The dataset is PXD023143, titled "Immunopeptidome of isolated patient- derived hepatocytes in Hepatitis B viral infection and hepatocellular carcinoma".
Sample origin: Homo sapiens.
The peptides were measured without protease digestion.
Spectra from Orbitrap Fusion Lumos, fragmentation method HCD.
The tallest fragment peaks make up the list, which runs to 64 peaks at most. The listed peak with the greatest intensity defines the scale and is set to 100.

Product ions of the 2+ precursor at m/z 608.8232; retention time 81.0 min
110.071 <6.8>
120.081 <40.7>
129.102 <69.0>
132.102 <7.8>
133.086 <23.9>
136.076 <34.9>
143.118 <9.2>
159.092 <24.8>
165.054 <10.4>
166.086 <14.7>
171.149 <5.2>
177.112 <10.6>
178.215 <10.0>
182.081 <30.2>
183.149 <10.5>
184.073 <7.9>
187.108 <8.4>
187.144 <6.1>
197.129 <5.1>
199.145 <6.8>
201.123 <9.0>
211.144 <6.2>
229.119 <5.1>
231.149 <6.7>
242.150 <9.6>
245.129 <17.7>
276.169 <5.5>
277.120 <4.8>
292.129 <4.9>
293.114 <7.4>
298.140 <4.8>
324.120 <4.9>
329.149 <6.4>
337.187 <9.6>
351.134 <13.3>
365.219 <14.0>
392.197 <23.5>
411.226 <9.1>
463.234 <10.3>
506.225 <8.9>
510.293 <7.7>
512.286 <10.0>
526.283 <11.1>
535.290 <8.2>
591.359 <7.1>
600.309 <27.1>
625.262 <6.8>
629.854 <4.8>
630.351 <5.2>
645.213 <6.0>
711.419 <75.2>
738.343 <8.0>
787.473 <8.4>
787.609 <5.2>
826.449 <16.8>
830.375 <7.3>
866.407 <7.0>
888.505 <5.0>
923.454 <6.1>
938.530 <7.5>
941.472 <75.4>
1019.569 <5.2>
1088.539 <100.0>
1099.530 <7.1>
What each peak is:
166.086	y1
329.149	y2
711.419	y5
826.449	y6
941.472	y7
1088.539	y8
276.169	b2
506.225	b4
888.505	b7
526.283	b8++
923.454	y7-H2O
600.309	prec-NH3++
201.123	internal DI-CO
229.119	internal DI
120.081	imm. F
136.076	imm. Y
Matches:
1. KFDDIRIYF: very strong
Bond coverage: 6 of 8
From protein: NFX1-type zinc finger-containing protein 1 (ZNFX1, Q9P2E3)
Position in protein: 404-412
Precursor neutral mass: 1215.632 Da
Order not shown by the fragments: I5-I7